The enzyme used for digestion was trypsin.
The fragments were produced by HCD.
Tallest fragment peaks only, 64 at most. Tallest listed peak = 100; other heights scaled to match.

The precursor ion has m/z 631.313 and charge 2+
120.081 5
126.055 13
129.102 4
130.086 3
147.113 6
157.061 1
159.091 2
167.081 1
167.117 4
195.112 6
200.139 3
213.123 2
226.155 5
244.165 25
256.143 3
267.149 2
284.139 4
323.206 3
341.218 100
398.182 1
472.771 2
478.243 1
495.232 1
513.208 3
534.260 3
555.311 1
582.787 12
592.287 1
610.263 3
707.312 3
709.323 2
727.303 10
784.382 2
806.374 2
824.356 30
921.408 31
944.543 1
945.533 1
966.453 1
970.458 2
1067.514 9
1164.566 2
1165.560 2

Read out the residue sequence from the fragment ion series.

The precursor m/z of 631.313 at charge 2+ translates to a neutral mass of 1260.611 Da.

For the y series, read from the C-terminus and start from water plus a proton (19.018):
y1 147.113: +128.095 = K
y2 244.165: +97.052 = P
y3 341.218: +97.053 = P
y5 555.311: +214.093 = a gap that may be D + V (this step gives no order)
y7 784.382: +229.071 = a gap that may be D + N (this step gives no order)
y8 970.458: +186.076 = W
y9 1067.514: +97.056 = P
y10 1164.566: +97.052 = P
Step from the final y ion to the whole peptide (MH+): 97.05 = P

b ladder, starting at 1.007 for a proton, read from the N-terminus:
b2 195.112: +194.105 = perhaps P + P
b4 478.243: +283.131 = a gap that may be P + W (this step gives no order)
b5 592.287: +114.044 = N
b6 707.312: +115.025 = D
b7 806.374: +99.062 = V
b8 921.408: +115.034 = D
The whole peptide (MH+ - H2O) lies 322.20 above the last b ion, matching a stretch that the mass alone does not identify

Calculated mass 1260.614 Da; matched peptide PPPWNDVDPPK.

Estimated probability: 0.99
Annotation: 129.102 y1-H2O, 130.086 y1-NH3, 147.113 y1, 159.091 imm(W), 167.117 a2, 195.112 b2, 226.155 y2-H2O, 244.165 y2, 256.143 PW-CO internal, 284.139 PW internal, 323.206 y3-H2O, 341.218 y3, 398.182 PWN internal, 478.243 b4, 495.232 PPWN internal, 513.208 PWND internal, 534.260 y9++, 555.311 y5, 582.787 y10++, 592.287 b5, 610.263 PPWND internal, 707.312 b6, 727.303 PWNDVD internal, 784.382 y7, 806.374 b7, 921.408 b8, 970.458 y8, 1067.514 y9, 1164.566 y10, 1165.560 y10 13C